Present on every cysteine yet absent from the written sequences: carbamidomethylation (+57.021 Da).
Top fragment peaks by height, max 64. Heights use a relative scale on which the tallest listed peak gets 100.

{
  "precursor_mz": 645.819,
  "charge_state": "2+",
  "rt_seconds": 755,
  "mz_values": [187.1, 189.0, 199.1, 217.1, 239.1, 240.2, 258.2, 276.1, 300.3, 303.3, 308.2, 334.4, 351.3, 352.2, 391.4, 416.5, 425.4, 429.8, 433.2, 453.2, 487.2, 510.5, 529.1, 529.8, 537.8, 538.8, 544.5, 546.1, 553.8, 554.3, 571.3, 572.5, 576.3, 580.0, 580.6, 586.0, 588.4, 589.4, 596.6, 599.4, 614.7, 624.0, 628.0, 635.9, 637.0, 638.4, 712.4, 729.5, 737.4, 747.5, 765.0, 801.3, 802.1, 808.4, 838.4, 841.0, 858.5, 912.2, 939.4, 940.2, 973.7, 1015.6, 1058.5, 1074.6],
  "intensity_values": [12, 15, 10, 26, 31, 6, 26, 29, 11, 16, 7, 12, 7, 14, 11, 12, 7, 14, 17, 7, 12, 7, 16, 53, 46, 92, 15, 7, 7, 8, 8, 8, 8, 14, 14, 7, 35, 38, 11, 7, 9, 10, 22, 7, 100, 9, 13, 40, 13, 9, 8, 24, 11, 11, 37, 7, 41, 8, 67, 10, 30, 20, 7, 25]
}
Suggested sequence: DTTDEGQQLRK [99%]
Formula: C51H87N17O22 | Explained intensity: 36% | Bonds covered: 7 of 10 | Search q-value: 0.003 | Protein: Translation initiation factor eIF2B subunit epsilon (Eif2b5, Q8CHW4) | Observed mass: 1289.623 Da
Fragment assignments: 189.0 = a2, 199.1 = b2-H2O, 217.1 = b2, 303.3 = y2, 429.8 = y7^2+, 433.2 = b4, 537.8 = y9^2+, 544.5 = y4, 588.4 = y10^2+, 637.0 = parent-H2O^2+, 712.4 = y6-NH3, 729.5 = y6, 858.5 = y7, 973.7 = y8, 1074.6 = y9

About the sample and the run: Sample species: Mus musculus. Sample details: material: oncogene-expressing (E1A, HRas G12V) mouse embryonic fibroblasts; genotype: Rnf144b knockdown (shRNA); medium: DMEM with 10% FBS. The sample was digested using trypsin. Fragmentation was carried out by HCD, with Orbitrap Eclipse as the instrument. Fragment m/z values are accurate only to about 0.5.